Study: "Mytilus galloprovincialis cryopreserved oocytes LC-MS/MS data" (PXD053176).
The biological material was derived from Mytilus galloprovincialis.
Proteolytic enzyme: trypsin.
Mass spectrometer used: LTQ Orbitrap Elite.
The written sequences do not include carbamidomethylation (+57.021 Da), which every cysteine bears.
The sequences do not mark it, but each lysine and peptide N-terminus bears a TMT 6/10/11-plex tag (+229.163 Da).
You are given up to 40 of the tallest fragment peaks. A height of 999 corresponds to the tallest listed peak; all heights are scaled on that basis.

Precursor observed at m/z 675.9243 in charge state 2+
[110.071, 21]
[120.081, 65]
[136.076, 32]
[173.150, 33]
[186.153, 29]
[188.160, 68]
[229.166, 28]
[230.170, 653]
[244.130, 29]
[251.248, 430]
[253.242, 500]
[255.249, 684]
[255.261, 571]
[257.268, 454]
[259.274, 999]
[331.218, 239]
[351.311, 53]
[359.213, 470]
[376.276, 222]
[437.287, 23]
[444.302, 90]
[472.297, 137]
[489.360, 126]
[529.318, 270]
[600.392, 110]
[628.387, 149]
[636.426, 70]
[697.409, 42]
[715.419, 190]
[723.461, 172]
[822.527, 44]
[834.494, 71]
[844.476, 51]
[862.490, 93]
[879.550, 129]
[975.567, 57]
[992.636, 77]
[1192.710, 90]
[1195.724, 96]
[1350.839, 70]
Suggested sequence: EIGVSFIK
Confidence in the match: confident
Formula: C58[13C]8H109N11[15N]2O16
Mass error: +1.2 ppm
Intensity explained: 47%
Cleavages seen: 7 of 7
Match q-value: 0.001
Protein: Alpha-N-acetylglucosaminidase (MGAL_10B084829, A0A8B6D2W7)
Protein positions: 265-272
Organism: Mytilus galloprovincialis
Residues whose order the peaks leave open: none
Marked peaks: 120.08 (Imm-F); 230.17 (whole tag); 244.13 (int GVS); 331.22 (a1+); 359.21 (b1+); 376.28 (y1+); 444.30 (a2+); 472.30 (b2+); 489.36 (y2+); 529.32 (b3+); 600.39 (a4+); 628.39 (b4+); 636.43 (y3+); 697.41 (b5-H2O+); 715.42 (b5+); 723.46 (y4+); 822.53 (y5+); 834.49 (a6+); 844.48 (b6-H2O+); 862.49 (b6+); 879.55 (y6+); 975.57 (b7+); 992.64 (y7+); 1350.84 (precursor+)